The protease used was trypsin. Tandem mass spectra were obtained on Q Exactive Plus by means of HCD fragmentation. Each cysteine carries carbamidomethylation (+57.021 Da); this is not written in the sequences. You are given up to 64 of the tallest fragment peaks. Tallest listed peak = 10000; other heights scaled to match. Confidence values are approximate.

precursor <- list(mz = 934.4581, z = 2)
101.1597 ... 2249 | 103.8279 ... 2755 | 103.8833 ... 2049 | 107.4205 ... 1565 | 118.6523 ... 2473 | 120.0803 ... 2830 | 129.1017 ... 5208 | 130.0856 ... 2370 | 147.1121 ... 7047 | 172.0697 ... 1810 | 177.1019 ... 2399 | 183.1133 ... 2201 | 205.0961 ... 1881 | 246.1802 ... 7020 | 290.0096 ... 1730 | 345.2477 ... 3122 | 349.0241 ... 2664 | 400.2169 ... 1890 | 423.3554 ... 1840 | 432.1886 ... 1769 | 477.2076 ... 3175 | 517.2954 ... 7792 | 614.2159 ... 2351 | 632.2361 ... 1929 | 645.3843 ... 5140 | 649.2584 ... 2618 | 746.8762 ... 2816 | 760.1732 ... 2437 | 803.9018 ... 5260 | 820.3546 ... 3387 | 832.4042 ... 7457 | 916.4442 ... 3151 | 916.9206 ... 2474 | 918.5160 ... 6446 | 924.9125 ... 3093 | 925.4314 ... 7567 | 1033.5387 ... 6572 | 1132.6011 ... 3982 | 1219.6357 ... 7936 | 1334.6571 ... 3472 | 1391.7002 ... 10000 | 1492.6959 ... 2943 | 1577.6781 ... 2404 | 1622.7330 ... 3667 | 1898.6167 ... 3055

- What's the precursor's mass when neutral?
  The value is 1866.902 Da, the product of (m/z − 1.00728) and 2.

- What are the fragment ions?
  y_14 1391.70; y_12 1219.64; y_5 517.30; precursor-H2O^2 925.43; y_17^2 832.40; y_1 147.11; y_2 246.18; y_10 1033.54; y_9 918.52; y_16^2 803.90; y_1-H2O 129.10; y_6 645.38; y_11 1132.60; b_17 1622.73; y_13 1334.66; b_5 477.21; y_3 345.25; F immonium 120.08; y_15^2 746.88; b_7 649.26; a_2 177.10; y_1-NH3 130.09; b_7-NH3 632.24; VKGD internal 400.22; b_2 205.10; GN internal 172.07

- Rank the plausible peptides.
  GFGNTGDSVDSSVKGDVVK
Confidence: 99%

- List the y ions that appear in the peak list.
  y1, y2, y3, y5, y6, y9, y10, y11, y12, y13, y14, y15, y16 and y17.

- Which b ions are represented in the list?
  b2, b5, b7 and b17.

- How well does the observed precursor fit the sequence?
  The calculated m/z comes out at 934.4552, for an error of +3.1 ppm.

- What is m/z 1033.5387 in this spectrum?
  Peak m/z 1033.5387 -> y_10: the last 10 residues (DSSVKGDVVK), charge 1+.